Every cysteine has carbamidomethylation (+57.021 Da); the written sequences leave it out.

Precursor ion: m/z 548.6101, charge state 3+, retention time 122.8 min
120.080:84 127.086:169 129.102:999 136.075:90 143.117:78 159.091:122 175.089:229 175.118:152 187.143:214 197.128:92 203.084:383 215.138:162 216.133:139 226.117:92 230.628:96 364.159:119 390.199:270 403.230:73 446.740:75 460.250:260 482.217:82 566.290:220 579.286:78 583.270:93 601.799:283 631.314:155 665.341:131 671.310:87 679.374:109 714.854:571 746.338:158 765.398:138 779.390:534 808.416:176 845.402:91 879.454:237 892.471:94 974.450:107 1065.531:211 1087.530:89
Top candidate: SKPEHWAEIYVER (0.99)
Mods: none
Error: -1.1 ppm
Share of listed intensity explained: 27%
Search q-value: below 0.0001
Stretches of unproven order: S1-K2, P3-E4, V11-E12
Assigned peaks:
immonium Y: 136.075
immonium W: 159.091
y1: 175.118
b2: 216.133
int PEH: 364.159
y3: 403.230
y4: 566.290
b5: 579.286
y9 2+: 601.799
y5: 679.374
y6: 808.416
y7: 879.454
y8: 1065.531

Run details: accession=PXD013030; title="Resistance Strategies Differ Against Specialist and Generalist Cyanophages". The sample was digested using trypsin. For these measurements the instrument was Q Exactive and fragmentation was done by HCD.